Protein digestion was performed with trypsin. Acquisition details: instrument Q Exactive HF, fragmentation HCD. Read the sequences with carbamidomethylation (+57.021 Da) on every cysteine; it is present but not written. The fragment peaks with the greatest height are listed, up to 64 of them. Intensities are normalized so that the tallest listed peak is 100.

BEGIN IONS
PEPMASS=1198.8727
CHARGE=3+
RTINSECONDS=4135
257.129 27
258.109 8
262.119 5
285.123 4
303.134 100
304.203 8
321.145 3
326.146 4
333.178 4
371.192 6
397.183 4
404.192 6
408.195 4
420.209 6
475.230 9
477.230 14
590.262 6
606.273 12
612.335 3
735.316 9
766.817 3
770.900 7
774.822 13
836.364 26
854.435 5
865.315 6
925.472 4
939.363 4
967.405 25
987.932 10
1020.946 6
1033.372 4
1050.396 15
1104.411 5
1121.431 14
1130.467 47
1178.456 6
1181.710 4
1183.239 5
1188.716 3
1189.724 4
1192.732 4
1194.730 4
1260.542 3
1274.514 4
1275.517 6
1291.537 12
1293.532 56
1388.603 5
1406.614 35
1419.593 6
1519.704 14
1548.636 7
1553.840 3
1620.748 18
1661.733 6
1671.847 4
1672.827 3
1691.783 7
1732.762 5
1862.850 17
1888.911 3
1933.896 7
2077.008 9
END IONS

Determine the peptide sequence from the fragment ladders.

The neutral mass is 3593.596 Da for the 3+ precursor at m/z 1198.8727.

From the C-terminus, the y series, with water plus one proton (19.018) as its origin:
y? 333.178: +314.160 = a gap that could be K + W
y? 420.209: +87.031 = S
y? 477.230: +57.021 = G
y? 606.273: +129.043 = E
y? 735.316: +129.043 = E
y? 836.364: +101.048 = T
y? 967.405: +131.041 = M
y? 1130.467: +163.062 = Y
y? 1293.532: +163.065 = Y
y? 1406.614: +113.082 = L/I
y? 1519.704: +113.090 = L/I
y? 1620.748: +101.044 = T
y? 1691.783: +71.035 = A
y? 1862.850: +171.067 = a gap that could be G + N
y? 1933.896: +71.046 = A
From: last y ion; to: whole peptide (MH+); difference: 1660.71 = a gap of unknown composition

Reading the b ions from the N-terminus, with a proton (1.007) as the start:
b? 404.192: +403.185 = a gap of unknown composition
b? 475.230: +71.038 = A
b? 590.262: +115.032 = D
b? 865.315: +275.053 = a gap that could be C(+57.02) + D
b? 1050.396: +185.081 = a gap that could be A + N, or G + Q
b? 1121.431: +71.035 = A
b? 1178.456: +57.025 = G
b? 1291.537: +113.081 = L/I
b? 1419.593: +128.056 = Q
b? 1548.636: +129.043 = E
b? 1661.733: +113.097 = L/I
b? 1732.762: +71.029 = A

Result: (403.185 Da)AD(275.053 Da)(185.081 Da)AGLQELA(171.067 Da)ATLLYYMTEEGS(314.160 Da), incomplete where a mass is shown. Any L could be I.

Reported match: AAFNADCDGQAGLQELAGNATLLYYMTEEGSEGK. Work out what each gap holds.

403.185 = AAFN (calculated 403.186)
275.053 = C[Carbamidomethyl]D (calculated 275.058)
185.081 = GQ (calculated 185.080)
171.067 = GN (calculated 171.064)
314.160 = EGK (calculated 314.159)
The peptide's calculated mass is 3593.593 Da.

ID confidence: 0.99
Peaks accounted for:
1293.532: y11
1130.467: y10
1406.614: y12
836.364: y8
967.405: y9
1620.748: y14
1862.850: y17
1050.396: b10
1121.431: b11
1519.704: y13
477.230: y5
606.273: y6
1291.537: b13
475.230: b5
735.316: y7
258.109: internal-QE
1548.636: b15
1691.783: y15
1933.896: y18
420.209: y4
1661.733: b16
371.192: internal-LQE
590.262: b6
1178.456: b12
1419.593: b14
865.315: b8
404.192: b4
1275.517: y11-H2O
1732.762: b17
1104.411: b11-NH3
1388.603: y12-H2O
262.119: internal-FN
1033.372: b10-NH3
333.178: y3
1274.514: b13-NH3